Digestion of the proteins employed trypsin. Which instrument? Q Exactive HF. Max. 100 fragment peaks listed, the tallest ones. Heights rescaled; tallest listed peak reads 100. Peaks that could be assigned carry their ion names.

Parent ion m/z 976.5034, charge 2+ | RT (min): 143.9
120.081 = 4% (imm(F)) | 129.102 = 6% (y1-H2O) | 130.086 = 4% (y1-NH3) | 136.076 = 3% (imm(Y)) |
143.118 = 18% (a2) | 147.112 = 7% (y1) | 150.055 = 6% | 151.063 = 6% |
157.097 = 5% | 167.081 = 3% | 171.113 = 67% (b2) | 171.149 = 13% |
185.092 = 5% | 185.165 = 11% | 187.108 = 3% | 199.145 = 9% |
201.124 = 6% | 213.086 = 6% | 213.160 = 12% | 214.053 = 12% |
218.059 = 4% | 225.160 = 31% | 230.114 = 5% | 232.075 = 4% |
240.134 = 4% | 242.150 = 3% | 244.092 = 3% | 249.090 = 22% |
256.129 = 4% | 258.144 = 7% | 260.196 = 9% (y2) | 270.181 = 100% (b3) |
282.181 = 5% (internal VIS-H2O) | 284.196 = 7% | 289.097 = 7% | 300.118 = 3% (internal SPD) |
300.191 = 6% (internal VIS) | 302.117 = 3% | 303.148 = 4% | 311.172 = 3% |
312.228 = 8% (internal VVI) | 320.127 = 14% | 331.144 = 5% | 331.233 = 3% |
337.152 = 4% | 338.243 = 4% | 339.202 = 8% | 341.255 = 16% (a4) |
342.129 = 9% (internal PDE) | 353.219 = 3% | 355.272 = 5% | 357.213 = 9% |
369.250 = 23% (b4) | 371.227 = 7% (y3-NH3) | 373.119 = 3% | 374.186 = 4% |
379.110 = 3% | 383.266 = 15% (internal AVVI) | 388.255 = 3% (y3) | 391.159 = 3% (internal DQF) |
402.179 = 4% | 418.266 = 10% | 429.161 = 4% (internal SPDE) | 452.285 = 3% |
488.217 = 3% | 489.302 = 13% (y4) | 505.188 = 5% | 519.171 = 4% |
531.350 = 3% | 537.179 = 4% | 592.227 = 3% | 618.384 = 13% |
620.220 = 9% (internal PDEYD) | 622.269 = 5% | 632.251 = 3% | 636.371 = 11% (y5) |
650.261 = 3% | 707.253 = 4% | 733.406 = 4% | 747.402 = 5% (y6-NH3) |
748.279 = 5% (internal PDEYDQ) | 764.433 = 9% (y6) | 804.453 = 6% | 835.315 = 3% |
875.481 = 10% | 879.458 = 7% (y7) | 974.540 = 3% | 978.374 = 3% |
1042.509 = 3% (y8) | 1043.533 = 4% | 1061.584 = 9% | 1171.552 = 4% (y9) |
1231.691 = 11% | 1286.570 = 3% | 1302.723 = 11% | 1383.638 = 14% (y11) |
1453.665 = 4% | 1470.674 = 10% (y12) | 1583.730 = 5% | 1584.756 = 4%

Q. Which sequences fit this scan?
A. VAVVISPDEYDQFTQLK
Match confidence: secure, 99%
Likely co-fragmented peptide: TM(+15.99)AC(+57.02)GIAGLSVAADSLSAIK, charge 2, m/z 976.49; its peaks: 249.090 [b2], 320.127 [b3], 331.233 [y3], 418.266 [y4], 531.350 [y5], 537.179 [b5], 618.384 [y6], 650.261 [b6], 733.406 [y7], 875.481 [y9], 1061.584 [y11], 1231.691 [y13], 1302.723 [y14]